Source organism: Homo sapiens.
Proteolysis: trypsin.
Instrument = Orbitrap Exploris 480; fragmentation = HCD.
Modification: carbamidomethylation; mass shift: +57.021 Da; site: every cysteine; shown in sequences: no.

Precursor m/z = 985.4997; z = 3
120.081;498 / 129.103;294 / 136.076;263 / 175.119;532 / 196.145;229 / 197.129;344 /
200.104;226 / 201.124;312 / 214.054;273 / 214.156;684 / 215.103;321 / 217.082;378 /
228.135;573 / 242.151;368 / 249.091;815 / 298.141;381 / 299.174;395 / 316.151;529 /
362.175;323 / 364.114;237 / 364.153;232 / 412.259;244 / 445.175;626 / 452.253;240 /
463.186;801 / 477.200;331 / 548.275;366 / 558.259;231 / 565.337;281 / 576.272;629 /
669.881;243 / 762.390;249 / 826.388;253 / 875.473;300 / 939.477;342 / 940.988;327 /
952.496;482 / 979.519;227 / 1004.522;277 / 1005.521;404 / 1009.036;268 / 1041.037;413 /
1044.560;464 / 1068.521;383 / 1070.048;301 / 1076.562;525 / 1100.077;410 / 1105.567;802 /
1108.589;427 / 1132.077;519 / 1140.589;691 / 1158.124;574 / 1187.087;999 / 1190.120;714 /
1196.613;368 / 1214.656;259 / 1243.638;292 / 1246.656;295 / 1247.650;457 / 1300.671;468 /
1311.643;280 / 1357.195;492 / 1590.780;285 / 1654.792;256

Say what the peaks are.
175.119	y1 +R
826.388	y6
939.477	y7 +L
1068.521	y8 +E
1196.613	y9 +K
1311.643	y10 +D
1654.792	y13 +DDL
940.988	y15^2 +LL
1041.037	y17^2 +IS
1076.562	y18^2 +A
1140.589	y19^2 +Q
1190.120	y20^2 +V
1246.656	y21^2 +I
215.103	b2 +VD
316.151	b3 +T
463.186	b4 +M(ox)
576.272	b5 +I
762.390	y6-64
875.473	y7-64
1004.522	y8-64
1247.650	y10-64
1590.780	y13-64
1009.036	y17-64^2
1044.560	y18-64^2
1108.589	y19-64^2
1132.077	y19-17^2
1158.124	y20-64^2
1214.656	y21-64^2
298.141	b3-18
445.175	b4-18
558.259	b5-18
548.275	a5
299.174	VQA internal
362.175	TM(ox)I internal
412.259	IVQA internal
477.200	DTM(ox)I internal
136.076	imm. Y

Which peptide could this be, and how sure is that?
VDTM(ox)IVQAISLLDDLDKELNNYIM(ox)R [0.99]

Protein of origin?
Nucleolar protein 58 (NOP58, Q9Y2X3), residues 158 to 182.

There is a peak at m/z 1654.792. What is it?
The identity of the m/z 1654.792 peak is y13: the last 13 residues (DDLDKELNNYIMR), charge 1+.

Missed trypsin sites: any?
1 missed, following K17.

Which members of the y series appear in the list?
y1, y6, y7, y8, y9, y10, y13, y15, y17, y18, y19, y20 and y21.